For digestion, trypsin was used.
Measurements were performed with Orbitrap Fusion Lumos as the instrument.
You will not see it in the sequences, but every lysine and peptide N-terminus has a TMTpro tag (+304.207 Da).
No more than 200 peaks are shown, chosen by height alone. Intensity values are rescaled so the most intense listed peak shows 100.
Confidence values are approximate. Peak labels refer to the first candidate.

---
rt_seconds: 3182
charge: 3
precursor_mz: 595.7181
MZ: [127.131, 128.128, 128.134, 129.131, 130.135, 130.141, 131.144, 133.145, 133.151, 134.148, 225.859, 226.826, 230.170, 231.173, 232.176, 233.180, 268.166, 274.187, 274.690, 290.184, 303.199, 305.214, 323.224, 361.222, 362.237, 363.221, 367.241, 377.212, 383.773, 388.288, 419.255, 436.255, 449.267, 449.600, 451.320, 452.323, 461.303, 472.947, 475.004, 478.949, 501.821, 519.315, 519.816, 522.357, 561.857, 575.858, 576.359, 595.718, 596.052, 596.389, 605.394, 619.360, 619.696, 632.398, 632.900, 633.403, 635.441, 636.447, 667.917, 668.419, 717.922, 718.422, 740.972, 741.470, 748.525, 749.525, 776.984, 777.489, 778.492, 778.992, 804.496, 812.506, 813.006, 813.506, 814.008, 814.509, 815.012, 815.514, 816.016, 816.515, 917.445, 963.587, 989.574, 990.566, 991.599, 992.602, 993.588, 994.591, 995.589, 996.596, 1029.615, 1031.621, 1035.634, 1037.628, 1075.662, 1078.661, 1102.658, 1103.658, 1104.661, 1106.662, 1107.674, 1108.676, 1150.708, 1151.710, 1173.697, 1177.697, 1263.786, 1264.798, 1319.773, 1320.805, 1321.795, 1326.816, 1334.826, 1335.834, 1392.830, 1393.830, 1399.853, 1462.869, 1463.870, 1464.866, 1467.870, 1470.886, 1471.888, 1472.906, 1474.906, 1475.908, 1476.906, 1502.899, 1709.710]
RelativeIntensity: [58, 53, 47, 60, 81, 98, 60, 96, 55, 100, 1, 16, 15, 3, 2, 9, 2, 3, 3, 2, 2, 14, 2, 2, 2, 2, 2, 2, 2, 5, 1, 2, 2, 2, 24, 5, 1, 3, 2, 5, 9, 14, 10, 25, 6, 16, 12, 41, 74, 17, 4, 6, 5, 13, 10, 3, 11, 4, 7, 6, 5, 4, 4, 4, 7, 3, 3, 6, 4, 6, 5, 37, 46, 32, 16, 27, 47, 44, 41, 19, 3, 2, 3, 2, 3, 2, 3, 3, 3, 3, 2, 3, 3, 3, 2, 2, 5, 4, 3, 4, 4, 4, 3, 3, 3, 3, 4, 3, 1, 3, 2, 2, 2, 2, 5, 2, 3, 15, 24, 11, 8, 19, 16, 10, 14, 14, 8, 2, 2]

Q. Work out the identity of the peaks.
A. 451.320 (y1 +K); 522.357 (y2 +A); 635.441 (y3 +I); 748.525 (y4 +L); 362.237 (b1 +G); 1037.628 (b4 +KNE); 519.315 (b4(2+)); 1150.708 (b5 +L); 575.858 (b5(2+)); 1263.786 (b6 +I); 632.398 (b6(2+)); 1334.826 (b7 +A); 667.917 (b7(2+)); 595.718 (p(3+)); 305.214 (intact tag); 127.131 (reporter ion); 128.128 (reporter ion); 128.134 (reporter ion); 129.131 (reporter ion); 130.135 (reporter ion); 130.141 (reporter ion); 131.144 (reporter ion); 133.145 (reporter ion); 133.151 (reporter ion); 134.148 (reporter ion); 452.323 (y1+i); 519.816 (b4(2+)+i); 576.359 (b5(2+)+i); 596.052 (p(3+)+i); 596.389 (p(3+)+2i); 632.900 (b6(2+)+i); 633.403 (b6(2+)+2i); 636.447 (y3+i); 668.419 (b7(2+)+i); 749.525 (y4+i); 1151.710 (b5+i); 1264.798 (b6+i); 1335.834 (b7+i)

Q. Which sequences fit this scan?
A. GKNELIAK (99%)